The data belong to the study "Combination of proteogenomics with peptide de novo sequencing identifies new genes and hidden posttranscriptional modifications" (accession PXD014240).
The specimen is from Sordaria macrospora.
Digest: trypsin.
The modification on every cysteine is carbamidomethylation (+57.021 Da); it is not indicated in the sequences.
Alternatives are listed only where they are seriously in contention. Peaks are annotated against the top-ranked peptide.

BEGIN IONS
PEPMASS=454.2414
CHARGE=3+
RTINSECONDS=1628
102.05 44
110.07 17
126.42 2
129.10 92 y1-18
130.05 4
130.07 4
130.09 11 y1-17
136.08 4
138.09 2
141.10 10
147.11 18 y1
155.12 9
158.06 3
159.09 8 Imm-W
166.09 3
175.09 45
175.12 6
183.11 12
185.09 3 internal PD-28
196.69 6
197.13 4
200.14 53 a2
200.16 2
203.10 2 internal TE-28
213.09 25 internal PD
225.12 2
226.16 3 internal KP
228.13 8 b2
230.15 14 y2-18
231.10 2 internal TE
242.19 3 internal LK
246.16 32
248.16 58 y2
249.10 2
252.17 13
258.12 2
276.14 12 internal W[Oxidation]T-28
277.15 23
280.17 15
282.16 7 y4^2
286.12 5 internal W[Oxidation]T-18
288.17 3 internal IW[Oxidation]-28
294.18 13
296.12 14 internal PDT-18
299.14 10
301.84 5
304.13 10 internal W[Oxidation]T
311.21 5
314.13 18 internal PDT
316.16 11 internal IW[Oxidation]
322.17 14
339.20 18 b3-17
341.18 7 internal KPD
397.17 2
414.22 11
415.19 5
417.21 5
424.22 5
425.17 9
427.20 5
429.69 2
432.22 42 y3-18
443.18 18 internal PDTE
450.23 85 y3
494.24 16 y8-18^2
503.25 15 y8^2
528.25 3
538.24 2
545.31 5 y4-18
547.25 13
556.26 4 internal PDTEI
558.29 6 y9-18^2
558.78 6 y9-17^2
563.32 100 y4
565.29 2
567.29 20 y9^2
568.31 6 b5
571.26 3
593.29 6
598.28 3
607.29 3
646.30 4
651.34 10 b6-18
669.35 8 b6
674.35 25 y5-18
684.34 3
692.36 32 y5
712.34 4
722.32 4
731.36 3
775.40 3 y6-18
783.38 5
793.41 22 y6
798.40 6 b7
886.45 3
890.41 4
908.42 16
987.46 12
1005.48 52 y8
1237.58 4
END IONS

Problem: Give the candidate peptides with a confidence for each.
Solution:
1) NLKPDTEIW[Oxidation]TK (0.90)

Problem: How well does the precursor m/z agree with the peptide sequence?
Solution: From the calculated m/z, 454.2418, an error of -0.8 ppm follows.

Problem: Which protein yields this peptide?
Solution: CENP-V/GFA domain-containing protein (SMACR_06573, A0A8S8ZSD7), residues 108 to 118.